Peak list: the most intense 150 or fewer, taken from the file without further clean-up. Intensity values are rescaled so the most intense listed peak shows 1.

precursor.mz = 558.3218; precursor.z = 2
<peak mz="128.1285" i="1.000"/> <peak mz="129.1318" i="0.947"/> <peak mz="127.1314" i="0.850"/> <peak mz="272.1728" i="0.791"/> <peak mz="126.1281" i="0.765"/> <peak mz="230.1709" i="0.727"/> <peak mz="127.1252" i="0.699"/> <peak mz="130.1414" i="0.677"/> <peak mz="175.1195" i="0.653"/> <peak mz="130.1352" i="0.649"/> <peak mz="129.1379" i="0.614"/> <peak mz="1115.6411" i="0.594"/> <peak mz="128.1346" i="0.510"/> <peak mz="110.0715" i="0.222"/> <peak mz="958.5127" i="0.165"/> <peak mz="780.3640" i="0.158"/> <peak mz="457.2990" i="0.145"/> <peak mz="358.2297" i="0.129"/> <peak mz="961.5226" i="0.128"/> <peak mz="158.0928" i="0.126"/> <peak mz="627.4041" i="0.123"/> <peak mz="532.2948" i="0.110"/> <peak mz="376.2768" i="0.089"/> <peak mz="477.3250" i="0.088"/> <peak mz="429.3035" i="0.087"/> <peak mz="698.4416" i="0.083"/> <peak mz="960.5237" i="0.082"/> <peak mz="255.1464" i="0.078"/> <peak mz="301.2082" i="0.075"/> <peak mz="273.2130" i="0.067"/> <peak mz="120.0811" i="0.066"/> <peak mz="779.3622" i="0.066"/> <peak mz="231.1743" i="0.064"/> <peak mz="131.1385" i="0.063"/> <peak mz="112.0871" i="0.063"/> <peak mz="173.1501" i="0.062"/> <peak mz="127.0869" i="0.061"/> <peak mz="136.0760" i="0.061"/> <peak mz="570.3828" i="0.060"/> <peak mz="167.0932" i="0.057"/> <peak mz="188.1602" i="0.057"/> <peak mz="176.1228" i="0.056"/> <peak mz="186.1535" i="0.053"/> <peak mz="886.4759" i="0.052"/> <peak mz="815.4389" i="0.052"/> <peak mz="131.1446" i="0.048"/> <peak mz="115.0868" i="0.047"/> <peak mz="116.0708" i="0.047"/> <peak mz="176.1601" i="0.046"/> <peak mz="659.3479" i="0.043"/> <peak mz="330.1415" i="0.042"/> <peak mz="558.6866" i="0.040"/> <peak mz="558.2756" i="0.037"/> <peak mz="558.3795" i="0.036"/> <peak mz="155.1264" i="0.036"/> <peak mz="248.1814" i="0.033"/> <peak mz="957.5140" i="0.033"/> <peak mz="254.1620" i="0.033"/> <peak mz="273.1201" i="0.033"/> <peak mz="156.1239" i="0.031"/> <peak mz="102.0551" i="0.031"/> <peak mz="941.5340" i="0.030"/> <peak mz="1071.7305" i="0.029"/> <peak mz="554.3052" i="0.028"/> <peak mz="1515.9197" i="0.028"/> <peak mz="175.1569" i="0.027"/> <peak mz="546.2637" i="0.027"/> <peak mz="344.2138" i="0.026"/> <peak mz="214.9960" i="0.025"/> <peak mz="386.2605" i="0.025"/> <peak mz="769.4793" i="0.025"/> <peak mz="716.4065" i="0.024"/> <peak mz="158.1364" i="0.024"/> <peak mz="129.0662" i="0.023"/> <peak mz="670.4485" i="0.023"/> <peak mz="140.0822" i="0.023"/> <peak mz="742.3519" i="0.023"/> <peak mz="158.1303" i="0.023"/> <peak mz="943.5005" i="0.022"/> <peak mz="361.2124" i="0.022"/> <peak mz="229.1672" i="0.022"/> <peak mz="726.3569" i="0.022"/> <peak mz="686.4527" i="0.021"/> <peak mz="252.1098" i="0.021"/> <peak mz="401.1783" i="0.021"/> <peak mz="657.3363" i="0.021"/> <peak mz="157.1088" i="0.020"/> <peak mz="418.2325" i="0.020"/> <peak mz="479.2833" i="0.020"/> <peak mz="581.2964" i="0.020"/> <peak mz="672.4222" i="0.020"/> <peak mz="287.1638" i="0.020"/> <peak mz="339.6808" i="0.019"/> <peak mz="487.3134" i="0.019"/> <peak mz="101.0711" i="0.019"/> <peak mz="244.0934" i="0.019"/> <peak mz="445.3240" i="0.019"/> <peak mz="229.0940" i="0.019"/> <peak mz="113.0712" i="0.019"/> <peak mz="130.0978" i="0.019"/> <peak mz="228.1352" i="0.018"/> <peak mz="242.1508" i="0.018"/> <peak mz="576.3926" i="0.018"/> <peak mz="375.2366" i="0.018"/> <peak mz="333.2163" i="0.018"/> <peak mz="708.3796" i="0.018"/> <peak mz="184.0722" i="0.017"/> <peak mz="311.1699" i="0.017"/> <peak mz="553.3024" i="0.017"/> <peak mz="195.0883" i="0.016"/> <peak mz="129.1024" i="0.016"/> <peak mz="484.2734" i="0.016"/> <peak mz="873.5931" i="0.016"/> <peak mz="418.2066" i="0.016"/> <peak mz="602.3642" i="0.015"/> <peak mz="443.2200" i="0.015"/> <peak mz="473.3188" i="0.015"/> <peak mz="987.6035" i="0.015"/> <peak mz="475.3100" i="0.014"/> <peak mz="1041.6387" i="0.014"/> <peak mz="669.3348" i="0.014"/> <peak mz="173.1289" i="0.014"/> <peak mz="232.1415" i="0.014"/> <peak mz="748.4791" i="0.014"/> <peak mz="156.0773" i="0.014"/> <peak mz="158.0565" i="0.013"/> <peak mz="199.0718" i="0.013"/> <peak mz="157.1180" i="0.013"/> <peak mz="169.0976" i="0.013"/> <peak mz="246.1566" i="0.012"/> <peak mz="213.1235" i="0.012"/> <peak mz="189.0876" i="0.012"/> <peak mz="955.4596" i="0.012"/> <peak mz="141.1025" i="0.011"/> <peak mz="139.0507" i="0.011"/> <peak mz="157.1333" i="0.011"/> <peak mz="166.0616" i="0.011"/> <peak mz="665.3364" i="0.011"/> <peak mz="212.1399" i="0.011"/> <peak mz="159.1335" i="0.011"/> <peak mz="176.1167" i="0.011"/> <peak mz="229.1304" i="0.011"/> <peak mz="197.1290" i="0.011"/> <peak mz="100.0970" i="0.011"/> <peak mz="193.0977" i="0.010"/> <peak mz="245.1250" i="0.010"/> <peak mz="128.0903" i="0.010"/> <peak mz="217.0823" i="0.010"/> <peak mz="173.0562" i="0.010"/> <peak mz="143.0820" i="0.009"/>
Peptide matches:
* [TMT6plex]-AGVLGAAGDR, probability 99%
Formula: C44[13C]4H83N14[15N]O15
Theoretical neutral mass: 1114.6298 Da
Explained intensity: 71%
Backbone bonds with an ion: 8 of 9
Observed mass: 1114.629 Da
Order taken from the database: G8-D9
Fragment matches: {"128.1285": "tag reporter", "129.1318": "tag reporter", "127.1314": "tag reporter", "126.1281": "tag reporter", "230.1709": "whole tag", "127.1252": "tag reporter", "130.1414": "tag reporter", "175.1195": "y1", "130.1352": "tag reporter", "129.1379": "tag reporter", "1115.6411": "precursor", "128.1346": "tag reporter", "457.2990": "b3", "358.2297": "b2", "158.0928": "y1-NH3", "627.4041": "b5", "429.3035": "a3", "698.4416": "b6", "301.2082": "b1", "273.2130": "a1", "231.1743": "whole tag M+1", "131.1385": "tag reporter", "112.0871": "R-NH3 immonium", "570.3828": "b4", "176.1228": "y1 M+1", "815.4389": "y9", "131.1446": "tag reporter", "659.3479": "y7", "330.1415": "y3-NH3", "273.1201": "y2-NH3", "941.5340": "b9", "546.2637": "y6", "769.4793": "b7", "670.4485": "a6", "401.1783": "y4-NH3", "157.1088": "y1-H2O", "244.0934": "AGD internal", "242.1508": "LGA internal", "418.2066": "y4", "245.1250": "y5^2+"}

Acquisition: The sample under study is from Homo sapiens. Conditions of this sample: strain: iPSC line with NKX2-1 GFP and SFTPC tdTomato reporters; material: iPSC-derived alveolar epithelial type 2 cells; genotype: doxycycline-inducible KRAS G12D in AAVS1; extract: whole proteome; tmt mix: doxycycline vs vehicle. Enzyme used for proteolysis: trypsin. Spectra from Q Exactive HF-X. Where isotope peaks gave a fragment's charge, it was converted to its singly charged m/z.